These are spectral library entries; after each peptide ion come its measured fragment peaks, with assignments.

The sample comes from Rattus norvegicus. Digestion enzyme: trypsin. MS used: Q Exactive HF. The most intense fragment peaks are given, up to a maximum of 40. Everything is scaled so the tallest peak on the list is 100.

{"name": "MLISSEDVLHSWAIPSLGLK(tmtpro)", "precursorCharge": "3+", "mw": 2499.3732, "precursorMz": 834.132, "ions": [[110.071,6,"immonium H"],[120.081,5],[157.097,10,"int(PS-CO)"],[167.081,12,"int(PS-H2O)"],[172.115,8],[185.092,16,"int(PS)"],[217.137,42,"a(2)"],[245.132,29,"b(2)"],[280.165,9],[355.197,6,"int(PSLG)"],[358.216,5,"b(3)"],[451.320,50,"y(1)"],[482.214,5,"int(HSWA)"],[564.404,19,"y(2)"],[595.299,7],[621.425,70,"y(3)"],[734.510,23,"y(4)"],[768.352,7],[776.349,5,"b(7)"],[821.541,26,"y(5)"],[855.383,6],[875.418,5,"b(8)"],[918.594,100,"y(6)"],[974.443,7],[1025.468,6],[1031.678,5,"y(7)"],[1112.501,18],[1125.559,13,"b(10)"],[1194.581,6,"b(11)-H2O"],[1207.575,5],[1212.593,14,"b(11)"],[1225.585,20],[1338.669,8],[1340.653,7],[1370.678,6,"a(12)"],[1380.662,8,"b(12)-H2O"],[1398.673,8,"b(12)"],[1451.697,6,"b(13)-H2O"],[1469.709,34,"b(13)"],[1582.793,14,"b(14)"]]}
Assignment confidence: confident